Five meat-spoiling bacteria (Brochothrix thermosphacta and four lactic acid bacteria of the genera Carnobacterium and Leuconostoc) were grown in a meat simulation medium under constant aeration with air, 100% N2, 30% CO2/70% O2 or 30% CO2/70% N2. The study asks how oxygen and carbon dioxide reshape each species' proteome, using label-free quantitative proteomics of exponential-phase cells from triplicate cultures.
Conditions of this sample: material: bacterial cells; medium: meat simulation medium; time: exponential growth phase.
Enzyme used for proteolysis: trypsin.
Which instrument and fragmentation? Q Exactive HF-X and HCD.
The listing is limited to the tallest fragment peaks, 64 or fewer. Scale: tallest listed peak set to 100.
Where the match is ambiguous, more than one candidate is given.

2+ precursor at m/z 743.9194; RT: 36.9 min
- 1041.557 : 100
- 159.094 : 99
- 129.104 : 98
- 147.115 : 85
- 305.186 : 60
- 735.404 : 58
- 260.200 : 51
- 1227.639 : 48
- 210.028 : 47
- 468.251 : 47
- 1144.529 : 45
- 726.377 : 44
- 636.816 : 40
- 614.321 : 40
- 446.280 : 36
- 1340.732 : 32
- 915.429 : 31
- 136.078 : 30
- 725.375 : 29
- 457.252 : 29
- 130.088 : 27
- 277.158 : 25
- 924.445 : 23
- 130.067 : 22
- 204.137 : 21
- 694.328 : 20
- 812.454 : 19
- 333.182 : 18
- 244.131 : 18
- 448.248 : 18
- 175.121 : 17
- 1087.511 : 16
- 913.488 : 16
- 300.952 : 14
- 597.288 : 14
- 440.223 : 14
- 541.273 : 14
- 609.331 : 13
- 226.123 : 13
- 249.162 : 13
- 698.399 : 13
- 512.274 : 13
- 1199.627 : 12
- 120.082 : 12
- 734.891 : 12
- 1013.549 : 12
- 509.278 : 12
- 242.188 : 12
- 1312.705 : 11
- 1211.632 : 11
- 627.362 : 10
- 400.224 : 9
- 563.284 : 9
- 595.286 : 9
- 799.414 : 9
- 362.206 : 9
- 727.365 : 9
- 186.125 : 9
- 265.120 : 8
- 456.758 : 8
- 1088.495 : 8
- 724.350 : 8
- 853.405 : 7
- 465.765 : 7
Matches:
- RITQQANTQWLK (99%)
Elemental formula: C65H107N21O19
Bonds covered: 8 of 11
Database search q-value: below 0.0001
Protein match: dextransucrase (KIJ07_01180, A0ABS7V231)
Location: 397-408
Protein's organism: Leuconostoc gelidum
Neutral mass: 1485.824 Da
What each peak is: y1 (147.115); y2 (260.200); y3 (446.280); y10++ (609.331); b5 (627.362); b6 (698.399); b7 (812.454); b8 (913.488); b8++ (457.252); b9 (1041.557); b10 (1227.639); b10++ (614.321); b11 (1340.732); y1-H2O (129.104); y1-NH3 (130.088); y2-H2O (242.188); y10-H2O (1199.627); y11-H2O (1312.705); b8-H2O++ (448.248); b9-H2O++ (512.274); p-NH3++ (735.404); immonium W (159.094)